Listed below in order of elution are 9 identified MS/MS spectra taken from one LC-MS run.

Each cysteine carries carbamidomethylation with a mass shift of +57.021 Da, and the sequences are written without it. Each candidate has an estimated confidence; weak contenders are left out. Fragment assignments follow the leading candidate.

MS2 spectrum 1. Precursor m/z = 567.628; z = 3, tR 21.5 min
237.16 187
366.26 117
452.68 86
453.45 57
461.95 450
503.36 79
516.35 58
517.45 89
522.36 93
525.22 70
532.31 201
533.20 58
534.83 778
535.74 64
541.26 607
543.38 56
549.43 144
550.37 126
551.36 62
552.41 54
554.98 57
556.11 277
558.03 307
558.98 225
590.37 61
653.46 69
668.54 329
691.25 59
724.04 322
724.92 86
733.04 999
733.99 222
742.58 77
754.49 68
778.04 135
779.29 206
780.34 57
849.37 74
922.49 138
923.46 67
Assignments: 516.35 y5, 653.46 y6 +H, 754.49 y7 +T, 922.49 y9 +PA, 461.95 y9++, 590.37 y11++ +QE, 668.54 y13++ +GV, 733.04 y14++ +E, 534.83 y15+++ +H, 237.16 b2 +VH, 366.26 b3 +E, 522.36 b5 +GV, 779.29 b7 +QE, 742.58 b14++, 778.04 b15++ +A, 517.45 y10-H2O++, 724.04 y14-H2O++, 780.34 b7 isotope, 923.46 y9 isotope
First choice: VHEGVQEPATHNALAK [0.99]

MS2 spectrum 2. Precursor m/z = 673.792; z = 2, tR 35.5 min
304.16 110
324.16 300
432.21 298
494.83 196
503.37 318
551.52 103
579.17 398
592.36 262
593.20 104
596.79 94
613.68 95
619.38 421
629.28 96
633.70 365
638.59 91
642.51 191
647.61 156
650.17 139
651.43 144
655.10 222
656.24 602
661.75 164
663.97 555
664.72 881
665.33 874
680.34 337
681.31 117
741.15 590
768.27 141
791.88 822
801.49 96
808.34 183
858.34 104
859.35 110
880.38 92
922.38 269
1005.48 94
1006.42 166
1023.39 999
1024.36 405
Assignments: 304.16 y2 +ER, 432.21 y3 +Q, 579.17 y4 +F, 680.34 y5 +T, 808.34 y6 +Q, 922.38 y7 +N, 1023.39 y8 +T, 592.36 y9++ +C, 324.16 b2 +YC, 768.27 b6, 1006.42 y8-NH3, 650.17 b5-NH3, 664.72 prec-H2O++, 681.31 y5 isotope, 1024.36 y8 isotope
First choice: YCTNQTFQER [0.99]

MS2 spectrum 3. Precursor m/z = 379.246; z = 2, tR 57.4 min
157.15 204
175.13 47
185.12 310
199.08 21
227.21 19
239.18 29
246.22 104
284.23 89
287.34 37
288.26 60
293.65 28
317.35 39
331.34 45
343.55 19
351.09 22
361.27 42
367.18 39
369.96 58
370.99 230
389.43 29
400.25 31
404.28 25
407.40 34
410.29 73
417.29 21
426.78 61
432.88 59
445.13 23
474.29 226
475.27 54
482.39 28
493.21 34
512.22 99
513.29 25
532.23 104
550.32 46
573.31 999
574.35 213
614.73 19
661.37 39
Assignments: 246.22 y2 +VK, 361.27 y3 +D, 474.29 y4 +L, 573.31 y5 +V, 185.12 b2 +AL, 284.23 b3 +V, 512.22 b5 +LD, 157.15 a2, 370.99 prec-NH3++, 475.27 y4 isotope, 513.29 b5 isotope, 574.35 y5 isotope
First choice: ALVLDVK [0.98]

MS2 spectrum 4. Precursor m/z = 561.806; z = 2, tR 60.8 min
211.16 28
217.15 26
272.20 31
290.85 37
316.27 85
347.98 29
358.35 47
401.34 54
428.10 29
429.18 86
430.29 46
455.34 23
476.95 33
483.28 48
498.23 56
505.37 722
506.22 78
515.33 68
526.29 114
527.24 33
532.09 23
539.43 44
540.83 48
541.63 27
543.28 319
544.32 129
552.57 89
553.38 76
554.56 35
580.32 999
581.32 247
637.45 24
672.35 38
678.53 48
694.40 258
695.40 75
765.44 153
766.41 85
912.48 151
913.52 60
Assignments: 272.20 y2 +PR, 483.28 y4 +PN, 580.32 y5 +P, 290.85 y5++, 694.40 y6 +N, 765.44 y7 +A, 912.48 y8 +F, 505.37 y9++ +P, 211.16 b2 +LP, 358.35 b3 +F, 429.18 b4 +A, 543.28 b5 +N, 526.29 b5-NH3, 401.34 a4, 515.33 a5, 552.57 prec-H2O++, 527.24 b5-NH3 isotope, 544.32 b5 isotope, 581.32 y5 isotope, 695.40 y6 isotope, 766.41 y7 isotope, 913.52 y8 isotope
First choice: LPFANPPNPR [0.99]

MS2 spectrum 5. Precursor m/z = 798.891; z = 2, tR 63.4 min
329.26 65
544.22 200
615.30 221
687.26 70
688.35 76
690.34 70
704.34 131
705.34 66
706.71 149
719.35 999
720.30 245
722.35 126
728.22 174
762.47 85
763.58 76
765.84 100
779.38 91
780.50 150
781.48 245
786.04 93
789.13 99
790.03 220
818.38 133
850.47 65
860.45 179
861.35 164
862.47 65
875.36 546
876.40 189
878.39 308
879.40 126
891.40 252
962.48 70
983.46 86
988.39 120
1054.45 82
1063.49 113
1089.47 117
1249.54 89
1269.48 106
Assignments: 719.35 y7, 818.38 y8 +V, 875.36 y9 +G, 988.39 y10 +L, 1089.47 y11 +T, 722.35 b6, 779.38 b7 +G, 878.39 b8 +V, 704.34 b6-H2O, 860.45 b8-H2O, 850.47 a8, 790.03 prec-H2O++, 720.30 y7 isotope, 876.40 y9 isotope, 879.40 b8 isotope
First choice: TNYETLGVPSTASEK [0.90]

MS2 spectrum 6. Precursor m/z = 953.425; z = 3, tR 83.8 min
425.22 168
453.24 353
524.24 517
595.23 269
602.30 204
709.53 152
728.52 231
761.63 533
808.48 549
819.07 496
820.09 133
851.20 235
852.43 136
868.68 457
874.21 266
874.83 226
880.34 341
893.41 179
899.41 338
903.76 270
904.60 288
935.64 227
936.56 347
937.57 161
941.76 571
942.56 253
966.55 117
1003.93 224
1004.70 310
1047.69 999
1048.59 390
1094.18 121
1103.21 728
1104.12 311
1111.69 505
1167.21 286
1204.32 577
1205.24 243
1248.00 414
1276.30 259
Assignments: 602.30 y4, 966.55 y7 +NSY, 761.63 y12++, 819.07 y13++ +D, 868.68 y14++ +V, 903.76 y15++ +A, 1111.69 y19++, 1204.32 y21++ +GQ, 1248.00 y22++ +S, 1276.30 y23++ +G, 851.20 y23+++, 880.34 y24+++ +S, 899.41 y25+++ +G, 1003.93 b20++ or y17++, 1047.69 y18++ or b21++
First choice: YGSGSGQQSVTAVDSTDDHNSYWQIR [0.99]

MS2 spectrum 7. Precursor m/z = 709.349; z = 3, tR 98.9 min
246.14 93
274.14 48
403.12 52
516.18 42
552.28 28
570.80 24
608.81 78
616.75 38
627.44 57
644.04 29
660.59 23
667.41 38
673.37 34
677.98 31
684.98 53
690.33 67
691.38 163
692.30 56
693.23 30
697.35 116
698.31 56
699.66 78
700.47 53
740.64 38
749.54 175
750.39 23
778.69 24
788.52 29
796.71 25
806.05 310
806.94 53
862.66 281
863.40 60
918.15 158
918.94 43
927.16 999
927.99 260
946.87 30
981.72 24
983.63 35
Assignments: 552.28 y4, 667.41 y5 +D, 570.80 y9++, 627.44 y10++ +L, 684.98 y11++ +D, 749.54 y12++ +E, 806.05 y13++ +I, 862.66 y14++ +L, 927.16 y15++ +E, 983.63 y16++ +I, 274.14 b2 +CI, 403.12 b3 +E, 516.18 b4 +L, 608.81 b10++, 246.14 a2
First choice: CIELIEDLTEDKDNYKK [0.99]

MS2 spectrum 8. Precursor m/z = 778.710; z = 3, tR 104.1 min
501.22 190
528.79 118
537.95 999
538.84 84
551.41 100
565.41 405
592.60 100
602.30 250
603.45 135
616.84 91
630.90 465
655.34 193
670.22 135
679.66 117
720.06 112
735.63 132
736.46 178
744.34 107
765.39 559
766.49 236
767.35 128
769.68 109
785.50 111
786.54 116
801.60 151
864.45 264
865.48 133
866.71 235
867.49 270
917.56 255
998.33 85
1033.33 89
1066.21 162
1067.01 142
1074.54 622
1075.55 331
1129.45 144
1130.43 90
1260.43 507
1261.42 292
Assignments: 501.22 y5, 602.30 y6 +T, 765.39 y7 +Y, 864.45 y8 +V, 1074.54 y10 +PI, 537.95 y10++, 998.33 b8, 1129.45 b9 +M, 565.41 b9++, 1260.43 b10 +M, 630.90 b10++, 785.50 b13++ +PIV, 866.71 b14++ +Y, 917.56 b15++ +T, 1066.21 b18++ +PTV, 528.79 y10-H2O++, 670.22 b11-H2O++, 766.49 y7 isotope, 865.48 y8 isotope, 1075.55 y10 isotope, 1130.43 b9 isotope, 1261.42 b10 isotope
First choice: CLVEHTEEMMPIVYTPTVGK [0.90]

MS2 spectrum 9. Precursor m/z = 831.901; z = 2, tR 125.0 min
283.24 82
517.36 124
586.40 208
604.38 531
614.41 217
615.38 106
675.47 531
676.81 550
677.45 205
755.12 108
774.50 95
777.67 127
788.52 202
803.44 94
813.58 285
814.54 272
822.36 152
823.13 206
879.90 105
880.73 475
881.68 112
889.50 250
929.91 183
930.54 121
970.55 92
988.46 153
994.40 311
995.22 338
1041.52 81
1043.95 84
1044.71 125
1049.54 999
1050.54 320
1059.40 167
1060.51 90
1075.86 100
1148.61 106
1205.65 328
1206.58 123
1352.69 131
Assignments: 517.36 y4, 604.38 y5 +S, 675.47 y6 +A, 788.52 y7 +L, 889.50 y8 +T, 1049.54 y9 +C, 1148.61 y10 +V, 1205.65 y11 +G, 1352.69 y12 +F, 676.81 y12++, 614.41 b5, 774.50 b6 +C, 988.46 b8 +TL, 1059.40 b9 +A, 970.55 b8-H2O, 1041.52 b9-H2O, 283.24 a2, 586.40 a5, 823.13 prec-H2O++, 615.38 b5 isotope, 1050.54 y9 isotope, 1060.51 b9 isotope, 1206.58 y11 isotope
First choice: YFFGVCTLASNLDR [0.99]

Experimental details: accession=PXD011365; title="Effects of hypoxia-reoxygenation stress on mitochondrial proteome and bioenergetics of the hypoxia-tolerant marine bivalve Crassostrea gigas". The sample comes from Magallana gigas. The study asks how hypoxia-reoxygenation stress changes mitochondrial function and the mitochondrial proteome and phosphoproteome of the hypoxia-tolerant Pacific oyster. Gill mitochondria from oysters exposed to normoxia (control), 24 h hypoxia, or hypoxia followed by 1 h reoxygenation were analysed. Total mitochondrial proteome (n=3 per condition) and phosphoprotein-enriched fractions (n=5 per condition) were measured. Gill mitochondria isolated; total proteins separated by 1D PAGE and in-gel trypsin digested (LTQ Orbitrap Classic), or phosphoproteins enriched with Pro-Q Diamond, short 1D PAGE cleanup, in-gel digestion, StageTips; C18 nanoLC, data-dependent CID MS/MS on LTQ Orbitrap Velos. Recorded for this sample: material: gill mitochondria; extract: phosphoprotein-enriched mitochondrial proteins. The digestion used trypsin. Precursor fragmentation: CID. Fragment tolerance: 0.5 m/z.